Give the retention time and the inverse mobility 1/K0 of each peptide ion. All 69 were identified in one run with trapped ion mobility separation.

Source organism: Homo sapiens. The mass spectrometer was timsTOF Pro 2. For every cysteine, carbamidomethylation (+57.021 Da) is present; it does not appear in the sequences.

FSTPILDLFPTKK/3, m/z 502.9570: 84.2 min, 1/K0 0.845
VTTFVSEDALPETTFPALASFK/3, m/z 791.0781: 97.9 min, 1/K0 1.086
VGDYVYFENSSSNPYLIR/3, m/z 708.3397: 78.8 min, 1/K0 0.973
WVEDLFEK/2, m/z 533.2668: 71.7 min, 1/K0 0.894
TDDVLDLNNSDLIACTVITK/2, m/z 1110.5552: 89.7 min, 1/K0 1.266
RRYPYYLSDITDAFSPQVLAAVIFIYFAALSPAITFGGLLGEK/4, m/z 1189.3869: 107.7 min, 1/K0 1.101
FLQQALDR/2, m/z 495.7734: 49.4 min, 1/K0 0.858
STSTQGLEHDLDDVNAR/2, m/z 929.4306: 52.8 min, 1/K0 1.157
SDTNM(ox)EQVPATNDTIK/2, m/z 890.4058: 42.1 min, 1/K0 1.096
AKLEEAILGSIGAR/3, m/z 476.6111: 68.9 min, 1/K0 0.822
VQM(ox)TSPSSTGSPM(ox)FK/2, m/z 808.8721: 37.4 min, 1/K0 1.045
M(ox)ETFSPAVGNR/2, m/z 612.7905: 42.4 min, 1/K0 0.915
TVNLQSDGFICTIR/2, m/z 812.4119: 72.1 min, 1/K0 1.073
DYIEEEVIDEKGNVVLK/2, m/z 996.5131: 72.4 min, 1/K0 1.208
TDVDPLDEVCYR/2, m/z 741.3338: 68.0 min, 1/K0 1.034
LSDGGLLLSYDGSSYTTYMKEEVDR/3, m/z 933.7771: 83.0 min, 1/K0 1.051
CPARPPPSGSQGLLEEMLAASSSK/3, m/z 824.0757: 77.7 min, 1/K0 1.010
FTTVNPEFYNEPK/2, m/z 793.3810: 61.7 min, 1/K0 1.079
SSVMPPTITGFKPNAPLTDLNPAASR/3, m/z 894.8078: 82.7 min, 1/K0 1.015
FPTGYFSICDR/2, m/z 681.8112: 71.5 min, 1/K0 0.996
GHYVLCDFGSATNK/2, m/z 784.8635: 52.0 min, 1/K0 1.059
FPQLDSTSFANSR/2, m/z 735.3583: 64.4 min, 1/K0 1.025
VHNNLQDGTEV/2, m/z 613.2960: 36.8 min, 1/K0 0.943
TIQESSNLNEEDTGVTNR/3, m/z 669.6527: 45.4 min, 1/K0 0.936
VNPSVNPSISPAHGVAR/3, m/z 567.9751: 45.3 min, 1/K0 0.943
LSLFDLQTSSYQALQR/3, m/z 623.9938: 87.1 min, 1/K0 0.891
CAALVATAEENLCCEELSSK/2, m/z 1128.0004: 72.7 min, 1/K0 1.251
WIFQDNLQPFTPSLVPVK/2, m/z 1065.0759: 100.5 min, 1/K0 1.220
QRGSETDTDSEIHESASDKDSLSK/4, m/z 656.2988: 30.1 min, 1/K0 0.896
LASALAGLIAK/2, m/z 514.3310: 70.2 min, 1/K0 0.915
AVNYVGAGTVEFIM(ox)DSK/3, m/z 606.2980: 72.8 min, 1/K0 0.938
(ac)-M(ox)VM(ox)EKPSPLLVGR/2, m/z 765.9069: 59.2 min, 1/K0 1.099
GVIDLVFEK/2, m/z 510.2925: 78.3 min, 1/K0 0.868
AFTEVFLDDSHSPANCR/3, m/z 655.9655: 63.0 min, 1/K0 0.920
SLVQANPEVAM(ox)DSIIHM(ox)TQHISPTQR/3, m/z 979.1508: 65.9 min, 1/K0 1.139
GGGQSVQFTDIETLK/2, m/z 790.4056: 67.3 min, 1/K0 1.060
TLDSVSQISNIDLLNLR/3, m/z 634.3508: 91.7 min, 1/K0 0.917
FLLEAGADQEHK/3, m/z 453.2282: 47.6 min, 1/K0 0.807
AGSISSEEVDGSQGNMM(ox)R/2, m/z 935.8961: 40.6 min, 1/K0 1.099
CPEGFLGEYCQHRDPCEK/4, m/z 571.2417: 48.5 min, 1/K0 0.857
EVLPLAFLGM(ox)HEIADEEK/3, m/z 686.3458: 85.0 min, 1/K0 0.973
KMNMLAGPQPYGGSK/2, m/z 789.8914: 46.3 min, 1/K0 1.059
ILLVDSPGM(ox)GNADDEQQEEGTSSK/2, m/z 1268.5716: 58.2 min, 1/K0 1.298
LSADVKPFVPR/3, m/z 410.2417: 55.0 min, 1/K0 0.831
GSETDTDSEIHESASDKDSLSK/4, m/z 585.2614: 34.3 min, 1/K0 0.892
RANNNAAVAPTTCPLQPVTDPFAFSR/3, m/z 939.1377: 78.0 min, 1/K0 1.047
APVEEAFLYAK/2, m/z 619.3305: 64.2 min, 1/K0 0.964
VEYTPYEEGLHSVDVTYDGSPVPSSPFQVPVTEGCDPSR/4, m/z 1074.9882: 88.1 min, 1/K0 0.985
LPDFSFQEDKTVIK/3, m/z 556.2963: 69.0 min, 1/K0 0.842
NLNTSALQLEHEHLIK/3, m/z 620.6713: 59.0 min, 1/K0 0.920
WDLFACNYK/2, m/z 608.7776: 72.6 min, 1/K0 0.943
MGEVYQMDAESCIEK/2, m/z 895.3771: 60.1 min, 1/K0 1.129
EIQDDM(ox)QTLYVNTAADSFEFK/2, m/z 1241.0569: 80.8 min, 1/K0 1.307
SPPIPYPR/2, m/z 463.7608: 50.3 min, 1/K0 0.844
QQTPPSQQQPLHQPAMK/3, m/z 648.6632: 36.2 min, 1/K0 0.945
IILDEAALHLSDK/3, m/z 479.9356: 67.6 min, 1/K0 0.831
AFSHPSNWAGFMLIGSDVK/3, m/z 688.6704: 83.3 min, 1/K0 0.892
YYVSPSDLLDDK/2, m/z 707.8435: 71.5 min, 1/K0 1.024
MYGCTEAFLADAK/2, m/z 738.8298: 63.6 min, 1/K0 1.059
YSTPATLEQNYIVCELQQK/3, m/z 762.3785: 81.2 min, 1/K0 0.994
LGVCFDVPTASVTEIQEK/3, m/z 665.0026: 81.4 min, 1/K0 0.972
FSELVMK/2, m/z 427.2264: 51.9 min, 1/K0 0.792
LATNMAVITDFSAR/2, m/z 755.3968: 75.5 min, 1/K0 1.037
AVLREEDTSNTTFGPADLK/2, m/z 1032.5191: 58.7 min, 1/K0 1.206
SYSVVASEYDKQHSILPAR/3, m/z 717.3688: 56.3 min, 1/K0 0.978
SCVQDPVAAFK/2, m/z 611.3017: 57.3 min, 1/K0 0.926
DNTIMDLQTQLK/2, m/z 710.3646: 72.3 min, 1/K0 1.031
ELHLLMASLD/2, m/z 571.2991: 82.8 min, 1/K0 0.919
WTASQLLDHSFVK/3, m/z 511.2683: 73.2 min, 1/K0 0.855